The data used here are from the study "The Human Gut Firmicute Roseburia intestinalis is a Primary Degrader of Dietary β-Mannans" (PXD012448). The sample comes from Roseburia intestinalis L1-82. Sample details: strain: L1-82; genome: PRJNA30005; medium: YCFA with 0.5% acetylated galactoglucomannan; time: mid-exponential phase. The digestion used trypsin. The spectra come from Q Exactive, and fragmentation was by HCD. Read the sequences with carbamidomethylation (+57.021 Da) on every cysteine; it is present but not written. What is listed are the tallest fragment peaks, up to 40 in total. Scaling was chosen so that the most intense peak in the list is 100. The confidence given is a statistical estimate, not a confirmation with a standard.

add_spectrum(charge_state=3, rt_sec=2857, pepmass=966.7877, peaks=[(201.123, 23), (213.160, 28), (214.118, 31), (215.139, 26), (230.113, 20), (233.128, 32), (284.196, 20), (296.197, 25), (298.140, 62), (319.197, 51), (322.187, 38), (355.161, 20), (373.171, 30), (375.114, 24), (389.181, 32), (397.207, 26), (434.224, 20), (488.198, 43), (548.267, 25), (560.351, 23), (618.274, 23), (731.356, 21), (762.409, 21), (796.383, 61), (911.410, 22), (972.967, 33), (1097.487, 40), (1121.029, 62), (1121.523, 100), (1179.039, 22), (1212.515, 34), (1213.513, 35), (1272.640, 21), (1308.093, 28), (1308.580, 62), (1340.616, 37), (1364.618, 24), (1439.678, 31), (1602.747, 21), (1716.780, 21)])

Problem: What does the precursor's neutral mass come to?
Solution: 2897.341 Da, where the mass equals 3 times (m/z − 1.00728).

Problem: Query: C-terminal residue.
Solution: K (lysine).

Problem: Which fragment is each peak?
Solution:
y3 319.197
y4 434.224
y5 548.267
y7 796.383
y8 911.410
y9 1097.487
y10 1212.515
y11 1340.616
y12 1439.678
y13 1602.747
y14 1716.780
y19^2 1121.029
y24^2 1364.618
b3 284.196
y2-17 201.123
int. PAE 298.140
int. LGSD 373.171
int. GSDD 375.114
int. PAEV 397.207
y19^2 M+1 1121.523
y10 M+1 1213.513

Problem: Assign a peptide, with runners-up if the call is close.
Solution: AVLGSDDPAEVQNYVKDWDTFNDTAK [99%]

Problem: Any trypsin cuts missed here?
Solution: Cleavage was missed after K16, for a total of 1.

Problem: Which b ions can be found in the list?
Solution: b3.

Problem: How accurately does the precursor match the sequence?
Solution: The error is +2.0 ppm relative to the theoretical m/z of 966.7858.